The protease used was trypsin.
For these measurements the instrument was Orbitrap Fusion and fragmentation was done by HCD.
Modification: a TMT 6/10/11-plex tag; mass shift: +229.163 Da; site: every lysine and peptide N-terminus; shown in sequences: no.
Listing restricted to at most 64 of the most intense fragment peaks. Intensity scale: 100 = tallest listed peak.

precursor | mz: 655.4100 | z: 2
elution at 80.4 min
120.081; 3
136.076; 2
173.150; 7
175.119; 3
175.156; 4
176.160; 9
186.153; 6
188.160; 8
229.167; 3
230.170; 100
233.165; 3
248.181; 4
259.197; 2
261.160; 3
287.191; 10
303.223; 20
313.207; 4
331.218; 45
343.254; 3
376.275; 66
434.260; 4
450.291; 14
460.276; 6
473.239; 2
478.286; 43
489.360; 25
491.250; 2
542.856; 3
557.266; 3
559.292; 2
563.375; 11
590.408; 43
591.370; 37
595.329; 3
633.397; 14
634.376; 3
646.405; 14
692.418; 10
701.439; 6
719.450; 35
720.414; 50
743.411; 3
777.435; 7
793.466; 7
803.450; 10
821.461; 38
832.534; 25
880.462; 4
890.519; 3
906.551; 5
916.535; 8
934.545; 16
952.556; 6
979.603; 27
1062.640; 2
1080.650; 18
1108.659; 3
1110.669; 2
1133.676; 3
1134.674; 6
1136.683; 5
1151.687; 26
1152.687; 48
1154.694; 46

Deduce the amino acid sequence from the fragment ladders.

Converting the precursor at m/z 655.4100 (2+) to neutral mass gives 1308.805 Da.

The y ladder begins at 19.018 (water plus a proton) and is read from the C-terminus:
y1 376.275: +357.257 = K(+229.16)
y2 489.360: +113.085 = L/I
y3 590.408: +101.048 = T
y4 719.450: +129.042 = E
y5 832.534: +113.084 = L/I
y6 979.603: +147.069 = F
MH+ - last y ion: 330.21 = T with the terminal +229.16

In the b series, reading runs from the N-terminus and begins at a proton (1.007):
b1 331.218: +330.211 = T with the terminal +229.16
b2 478.286: +147.068 = F
b3 591.370: +113.084 = L/I
b4 720.414: +129.044 = E
b5 821.461: +101.047 = T
b6 934.545: +113.084 = L/I
Between the last b ion and the whole peptide (MH+ - H2O): 357.26 = K(+229.16)

TFLETIK matches; calculated mass 1308.806 Da. Telling L from I takes more than these masses.

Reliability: 0.99
Identified fragments:
230.170	cleaved tag
376.275	y1
720.414	b4
331.218	b1
478.286	b2
590.408	y3
821.461	b5
591.370	b3
719.450	y4
979.603	y6
489.360	y2
832.534	y5
303.223	a1
934.545	b6
450.291	a2
646.405	p-H2O++
563.375	a3
803.450	b5-H2O
692.418	a4
916.535	b6-H2O
793.466	a5
701.439	y4-H2O
460.276	b2-H2O
906.551	a6
120.081	immonium F
261.160	internal FL
233.165	internal FL-CO
491.250	internal FLET